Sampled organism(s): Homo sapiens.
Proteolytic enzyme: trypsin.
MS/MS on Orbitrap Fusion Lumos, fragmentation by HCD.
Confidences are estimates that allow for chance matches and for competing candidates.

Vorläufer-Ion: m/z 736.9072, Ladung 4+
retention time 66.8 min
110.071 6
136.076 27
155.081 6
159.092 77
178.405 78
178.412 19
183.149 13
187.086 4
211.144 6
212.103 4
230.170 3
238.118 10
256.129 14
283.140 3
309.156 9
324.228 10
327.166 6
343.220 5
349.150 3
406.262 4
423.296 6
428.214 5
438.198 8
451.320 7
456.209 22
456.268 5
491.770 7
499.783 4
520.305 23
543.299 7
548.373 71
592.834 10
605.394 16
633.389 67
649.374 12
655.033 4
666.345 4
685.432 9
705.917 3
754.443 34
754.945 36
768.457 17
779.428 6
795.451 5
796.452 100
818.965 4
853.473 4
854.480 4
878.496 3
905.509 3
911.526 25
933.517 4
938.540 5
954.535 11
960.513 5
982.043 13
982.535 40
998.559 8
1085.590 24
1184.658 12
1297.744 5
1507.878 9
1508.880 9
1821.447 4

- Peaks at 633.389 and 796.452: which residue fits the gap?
  Difference 163.063, in line with tyrosine (Y) (residue mass 163.063).

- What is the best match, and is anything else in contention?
  [TMTpro]-TNLYWPGTAEPLLVSSPEHPK[TMTpro] [0.99]

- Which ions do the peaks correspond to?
  y1 +K[TMTpro] = 451.320 | y2 +P = 548.373 | y3 +H = 685.432 | y3++ = 343.220 | y5 +PE = 911.526 | y5++ = 456.268 | y6 +S = 998.559 | y6++ = 499.783 | y7 +S = 1085.590 | y7++ = 543.299 | y8 +V = 1184.658 | y8++ = 592.834 | y9 +L = 1297.744 | y9++ = 649.374 | y10++ +L = 705.917 | y11 +P = 1507.878 | y11++ = 754.443 | y12++ +E = 818.965 | y13++ +A = 854.480 | y15++ +GT = 933.517 | y16++ +P = 982.043 | y16+++ = 655.033 | b1 +[TMTpro]-T = 406.262 | b2 +N = 520.305 | b3 +L = 633.389 | b4 +Y = 796.452 | b5 +W = 982.535 | b4-NH3 = 779.428 | a3 = 605.394 | a4 = 768.457 | a5 = 954.535 | internal PG = 155.081 | internal PL-CO = 183.149 | internal PL = 211.144 | internal PGT-H2O = 238.118 | internal PGT = 256.129 | internal PLL = 324.228 | internal PGTA = 327.166 | internal PLLV = 423.296 | internal PGTAE = 456.209 | imm H = 110.071 | imm Y = 136.076 | imm W = 159.092 | y11++ isotope = 754.945 | y11 isotope = 1508.880

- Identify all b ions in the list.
  b1, b2, b3, b4 and b5.

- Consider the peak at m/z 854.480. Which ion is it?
  The signal at m/z 854.480 corresponds to y13++, namely the last 13 residues (AEPLLVSSPEHPK), charge 2+.

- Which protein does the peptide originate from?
  N-sulphoglucosamine sulphohydrolase (SGSH, P51688), residues 283 to 303.

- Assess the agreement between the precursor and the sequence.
  Taking 736.9071 as the calculated m/z, the error equals +0.2 ppm.